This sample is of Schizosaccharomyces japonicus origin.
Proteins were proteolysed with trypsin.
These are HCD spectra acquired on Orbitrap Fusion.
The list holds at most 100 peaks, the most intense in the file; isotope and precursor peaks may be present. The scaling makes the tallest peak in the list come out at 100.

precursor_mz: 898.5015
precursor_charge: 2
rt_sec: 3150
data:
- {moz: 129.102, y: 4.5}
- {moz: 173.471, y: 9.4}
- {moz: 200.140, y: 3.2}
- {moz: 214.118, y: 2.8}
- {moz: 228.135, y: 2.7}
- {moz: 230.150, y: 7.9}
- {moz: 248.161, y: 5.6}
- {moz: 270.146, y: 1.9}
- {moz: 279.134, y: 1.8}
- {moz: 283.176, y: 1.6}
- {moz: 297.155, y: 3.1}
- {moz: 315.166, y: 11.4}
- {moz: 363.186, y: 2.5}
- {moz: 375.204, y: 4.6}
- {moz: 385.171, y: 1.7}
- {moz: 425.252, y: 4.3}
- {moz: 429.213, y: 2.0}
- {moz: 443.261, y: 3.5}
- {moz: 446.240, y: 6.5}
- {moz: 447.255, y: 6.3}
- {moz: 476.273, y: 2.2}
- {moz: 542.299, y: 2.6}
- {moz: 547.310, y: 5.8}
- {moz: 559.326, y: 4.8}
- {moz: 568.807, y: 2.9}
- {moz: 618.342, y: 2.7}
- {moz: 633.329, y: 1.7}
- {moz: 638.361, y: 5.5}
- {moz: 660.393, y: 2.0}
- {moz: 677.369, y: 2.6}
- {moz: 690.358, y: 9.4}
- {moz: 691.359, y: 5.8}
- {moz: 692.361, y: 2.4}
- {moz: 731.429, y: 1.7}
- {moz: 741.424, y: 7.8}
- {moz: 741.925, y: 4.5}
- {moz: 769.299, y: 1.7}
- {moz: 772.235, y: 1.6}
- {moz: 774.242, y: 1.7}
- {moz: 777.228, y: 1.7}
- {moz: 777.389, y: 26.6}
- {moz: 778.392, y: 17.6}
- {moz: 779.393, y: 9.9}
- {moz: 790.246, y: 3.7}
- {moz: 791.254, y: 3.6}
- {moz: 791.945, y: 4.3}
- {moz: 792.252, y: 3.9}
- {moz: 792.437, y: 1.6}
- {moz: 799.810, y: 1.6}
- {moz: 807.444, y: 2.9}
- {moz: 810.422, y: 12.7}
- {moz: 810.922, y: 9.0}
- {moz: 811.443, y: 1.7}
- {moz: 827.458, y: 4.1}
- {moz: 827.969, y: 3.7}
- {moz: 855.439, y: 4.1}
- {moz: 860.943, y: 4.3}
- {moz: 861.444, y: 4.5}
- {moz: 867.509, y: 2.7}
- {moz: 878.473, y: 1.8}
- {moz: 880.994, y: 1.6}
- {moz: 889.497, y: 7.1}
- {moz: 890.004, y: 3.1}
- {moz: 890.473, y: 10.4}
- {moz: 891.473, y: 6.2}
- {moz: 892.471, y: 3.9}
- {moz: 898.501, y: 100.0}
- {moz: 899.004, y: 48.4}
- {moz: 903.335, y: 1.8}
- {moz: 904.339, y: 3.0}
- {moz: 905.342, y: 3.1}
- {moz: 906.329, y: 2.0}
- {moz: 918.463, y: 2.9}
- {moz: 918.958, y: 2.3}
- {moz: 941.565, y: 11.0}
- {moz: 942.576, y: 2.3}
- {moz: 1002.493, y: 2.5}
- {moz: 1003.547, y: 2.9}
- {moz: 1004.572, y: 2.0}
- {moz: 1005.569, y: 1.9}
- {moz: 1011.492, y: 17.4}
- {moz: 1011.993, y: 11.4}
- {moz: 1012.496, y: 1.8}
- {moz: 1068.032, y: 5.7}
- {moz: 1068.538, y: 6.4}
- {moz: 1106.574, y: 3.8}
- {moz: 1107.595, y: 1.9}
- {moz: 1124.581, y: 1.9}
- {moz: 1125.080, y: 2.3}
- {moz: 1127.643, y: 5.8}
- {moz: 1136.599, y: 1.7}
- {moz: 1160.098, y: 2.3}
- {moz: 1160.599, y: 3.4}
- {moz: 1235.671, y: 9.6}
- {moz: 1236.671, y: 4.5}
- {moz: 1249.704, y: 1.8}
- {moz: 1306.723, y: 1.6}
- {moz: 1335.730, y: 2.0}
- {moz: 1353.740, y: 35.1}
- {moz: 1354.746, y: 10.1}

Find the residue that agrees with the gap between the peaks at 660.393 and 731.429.
It works out to 71.036, which fits alanine (A) (residue mass 71.037).

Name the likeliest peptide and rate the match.
AAATKPEWPLAIALDTK [secure]

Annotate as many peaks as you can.
- precursor^2, 898.501
- precursor^2+i, 899.004
- y_12, 1353.740
- b_4, 315.166
- y_9, 941.565
- y_12+i, 1354.746
- y_2-H2O, 230.150
- y_13^2, 741.424
- precursor-H2O^2, 889.497
- y_5, 547.310
- y_10, 1127.643
- y_2, 248.161
- y_13^2+i, 741.925
- y_1-H2O, 129.102
- y_14^2, 791.945
- b_5-H2O, 425.252
- y_15^2, 827.458
- b_8, 855.439
- b_5, 443.261
- precursor-H2O^2+i, 890.004
- b_4-H2O, 297.155
- b_11^2, 568.807
- b_3, 214.118
- y_12^2, 677.369
- y_3, 363.186
- y_9+i, 942.576
- y_4, 476.273
- y_6, 660.393
- y_12-H2O, 1335.730
- b_12, 1249.704
- y_7, 731.429
- b_11, 1136.599
Another precursor seems to contribute: NLFALLGEDTPSEAPAAETKPTPAPR [z=3] - b_2 228.135, b_3 375.204, b_4 446.240, b_5 559.326, y_6 638.361, y_8 867.509, y_12 1235.671